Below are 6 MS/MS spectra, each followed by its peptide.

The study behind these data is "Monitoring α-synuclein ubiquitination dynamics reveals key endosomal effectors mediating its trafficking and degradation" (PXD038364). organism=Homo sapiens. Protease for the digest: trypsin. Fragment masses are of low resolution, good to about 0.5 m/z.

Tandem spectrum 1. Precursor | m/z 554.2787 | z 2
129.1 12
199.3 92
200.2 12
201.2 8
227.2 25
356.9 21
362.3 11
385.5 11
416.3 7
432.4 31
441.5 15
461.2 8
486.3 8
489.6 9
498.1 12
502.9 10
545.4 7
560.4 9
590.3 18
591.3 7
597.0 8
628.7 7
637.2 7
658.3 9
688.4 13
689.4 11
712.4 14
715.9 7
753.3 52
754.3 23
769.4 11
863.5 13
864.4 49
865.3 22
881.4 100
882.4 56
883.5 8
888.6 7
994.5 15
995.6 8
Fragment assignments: {"y3": 362.3, "y4": 590.3, "y5": 753.3, "y6": 881.4, "y6++": 441.5, "y7": 994.5, "y7++": 498.1, "b2": 227.2, "y1-H2O": 129.1, "y6-H2O": 863.5, "y6-NH3": 864.4, "y6-H2O++": 432.4, "a2": 199.3, "prec-H2O++": 545.4, "y4 isotope": 591.3, "y5 isotope": 754.3, "y6-NH3 isotope": 865.3, "y6 isotope": 882.4, "y7 isotope": 995.6}
Best hit: LIQYC[+125.0477]QSK, fairly confident

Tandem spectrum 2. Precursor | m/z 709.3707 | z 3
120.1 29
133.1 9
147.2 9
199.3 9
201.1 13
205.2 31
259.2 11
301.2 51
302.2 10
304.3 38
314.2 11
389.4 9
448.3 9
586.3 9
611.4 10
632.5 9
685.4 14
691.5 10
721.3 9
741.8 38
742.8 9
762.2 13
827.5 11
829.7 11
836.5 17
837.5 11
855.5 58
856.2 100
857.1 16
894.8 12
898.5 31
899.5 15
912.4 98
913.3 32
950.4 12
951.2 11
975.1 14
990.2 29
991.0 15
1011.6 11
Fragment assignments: {"y1": 147.2, "y3": 301.2, "y4": 448.3, "y6": 632.5, "y8": 898.5, "y9": 1011.6, "y13++": 741.8, "y14++": 855.5, "y15++": 912.4, "y17++": 990.2, "b2": 205.2, "b3": 304.3, "b17++": 991.0, "y11-H2O++": 611.4, "a4": 389.4, "F immonium": 120.1, "y8 isotope": 899.5}
Best hit: FGVIC[+125.0477]LEDLIHEIAFPGK, fairly confident

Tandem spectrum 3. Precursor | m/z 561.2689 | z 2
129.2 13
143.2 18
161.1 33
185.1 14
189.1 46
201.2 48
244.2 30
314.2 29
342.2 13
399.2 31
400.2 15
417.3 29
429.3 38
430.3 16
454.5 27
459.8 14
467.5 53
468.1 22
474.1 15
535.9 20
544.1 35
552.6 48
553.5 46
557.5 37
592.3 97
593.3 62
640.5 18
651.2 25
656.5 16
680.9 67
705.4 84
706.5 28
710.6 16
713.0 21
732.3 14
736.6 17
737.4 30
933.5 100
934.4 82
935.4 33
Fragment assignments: {"y2": 244.2, "y5": 429.3, "y6": 592.3, "y7": 705.4, "y8": 933.5, "y8++": 467.5, "b2": 189.1, "b3": 417.3, "y1-H2O": 129.2, "b3-H2O": 399.2, "b6-H2O": 732.3, "a2": 161.1, "prec-H2O++": 552.6, "y7 isotope": 706.5}
Best hit: STC[+125.0477]IYGGAPK, fairly confident

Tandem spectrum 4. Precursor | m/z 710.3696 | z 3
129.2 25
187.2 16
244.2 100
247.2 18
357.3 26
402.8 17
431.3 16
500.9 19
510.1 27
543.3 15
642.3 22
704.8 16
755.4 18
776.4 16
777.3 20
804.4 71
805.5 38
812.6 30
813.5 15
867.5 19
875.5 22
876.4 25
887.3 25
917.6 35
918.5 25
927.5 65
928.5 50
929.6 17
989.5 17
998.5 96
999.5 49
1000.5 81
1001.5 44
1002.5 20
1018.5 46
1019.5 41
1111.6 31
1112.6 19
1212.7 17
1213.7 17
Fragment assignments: {"y2": 244.2, "y3": 357.3, "y6": 812.6, "y7": 927.5, "y8": 998.5, "y9": 1111.6, "y10": 1212.7, "b7": 804.4, "b7++": 402.8, "b8": 917.6, "b9": 1018.5, "b9++": 510.1, "b15++": 887.3, "y1-H2O": 129.2, "b5-H2O": 543.3, "b9-H2O++": 500.9, "b9-H2O or y17++": 1000.5, "b7 isotope": 805.5, "b8 isotope": 918.5, "y8 isotope": 999.5, "y9 isotope": 1112.6}
Best hit: KFLDGNELTLADC[+125.0477]NLLPK, fairly confident

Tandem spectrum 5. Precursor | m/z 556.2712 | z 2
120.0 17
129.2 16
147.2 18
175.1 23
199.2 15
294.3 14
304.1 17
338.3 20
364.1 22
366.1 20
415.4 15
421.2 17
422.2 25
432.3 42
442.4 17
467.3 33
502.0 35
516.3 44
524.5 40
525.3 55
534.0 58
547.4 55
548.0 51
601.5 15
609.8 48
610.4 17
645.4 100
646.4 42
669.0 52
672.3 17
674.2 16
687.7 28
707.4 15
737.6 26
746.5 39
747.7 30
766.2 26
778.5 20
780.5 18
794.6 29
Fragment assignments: {"y1": 175.1, "y2": 338.3, "y5": 645.4, "y6": 746.5, "y7++": 442.4, "b2": 366.1, "b3": 467.3, "prec-H2O++": 547.4, "y5 isotope": 646.4}
Best hit: C[+125.0477]HTPPLYR, fairly confident

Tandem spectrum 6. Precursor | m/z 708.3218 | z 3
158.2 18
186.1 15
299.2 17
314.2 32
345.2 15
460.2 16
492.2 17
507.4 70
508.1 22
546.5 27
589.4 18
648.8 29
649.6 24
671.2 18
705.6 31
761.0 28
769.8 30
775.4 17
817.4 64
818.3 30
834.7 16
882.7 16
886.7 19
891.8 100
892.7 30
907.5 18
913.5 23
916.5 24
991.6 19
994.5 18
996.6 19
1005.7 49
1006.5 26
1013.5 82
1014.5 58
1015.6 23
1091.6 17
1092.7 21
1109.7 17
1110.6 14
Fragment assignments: {"y3": 345.2, "y4": 492.2, "y7": 907.5, "y8": 994.5, "y11++": 648.8, "y12++": 705.6, "y13++": 769.8, "y15++": 891.8, "y16++": 1005.7, "y1-NH3": 158.2, "y5-H2O": 589.4, "y16-H2O++": 996.6, "a2": 314.2}
Best hit: LC[+125.0477]DEQLSSQSHYDFGLR, fairly confident